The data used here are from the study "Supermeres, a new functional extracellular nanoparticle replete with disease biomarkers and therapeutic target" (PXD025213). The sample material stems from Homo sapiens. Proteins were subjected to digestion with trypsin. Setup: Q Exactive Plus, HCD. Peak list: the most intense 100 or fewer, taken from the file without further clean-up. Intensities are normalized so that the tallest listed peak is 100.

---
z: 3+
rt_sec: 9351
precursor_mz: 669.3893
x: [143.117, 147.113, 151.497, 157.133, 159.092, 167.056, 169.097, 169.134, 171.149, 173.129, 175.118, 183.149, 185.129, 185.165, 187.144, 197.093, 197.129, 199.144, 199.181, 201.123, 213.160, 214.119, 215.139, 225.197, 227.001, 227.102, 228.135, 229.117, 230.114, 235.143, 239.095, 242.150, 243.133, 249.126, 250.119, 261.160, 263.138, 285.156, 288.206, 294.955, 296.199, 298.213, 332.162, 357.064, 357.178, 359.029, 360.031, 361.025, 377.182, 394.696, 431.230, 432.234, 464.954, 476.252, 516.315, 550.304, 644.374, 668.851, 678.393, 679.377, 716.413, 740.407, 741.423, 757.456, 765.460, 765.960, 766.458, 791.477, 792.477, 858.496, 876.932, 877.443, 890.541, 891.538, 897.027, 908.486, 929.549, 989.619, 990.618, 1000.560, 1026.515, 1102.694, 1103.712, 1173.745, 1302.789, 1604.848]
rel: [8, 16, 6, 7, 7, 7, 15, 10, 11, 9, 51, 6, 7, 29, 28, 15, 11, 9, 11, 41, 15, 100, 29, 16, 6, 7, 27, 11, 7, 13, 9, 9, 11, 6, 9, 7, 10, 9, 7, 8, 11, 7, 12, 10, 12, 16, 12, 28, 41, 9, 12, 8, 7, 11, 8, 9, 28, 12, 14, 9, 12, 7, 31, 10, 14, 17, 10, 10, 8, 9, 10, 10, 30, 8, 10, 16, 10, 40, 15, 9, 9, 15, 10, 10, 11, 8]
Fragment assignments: y1 (175.118), y4 (550.304), y5 (678.393), y6 (791.477), y7 (890.541), y8 (989.619), y9 (1102.694), y10 (1173.745), y11 (1302.789), y13++ (765.460), b2 (214.119), b3 (377.182), b4 (476.252), b2-NH3 (197.093), VQE internal (357.178), y13++ M+1 (765.960), y13++ M+2 (766.458), y6 M+1 (792.477), y7 M+1 (891.538), y8 M+1 (990.618)
First choice: VNYVVQEAIVVIKDIFR via the M+1 peak
Probability correct: 45%
Also possible: VNYVVQ(+0.98)EAIVVIKDIFR 45%
Either deamidation, or the instrument picked a heavier isotope.
Organism: Homo sapiens; Neutral mass: 2005.146 Da (M+1 peak)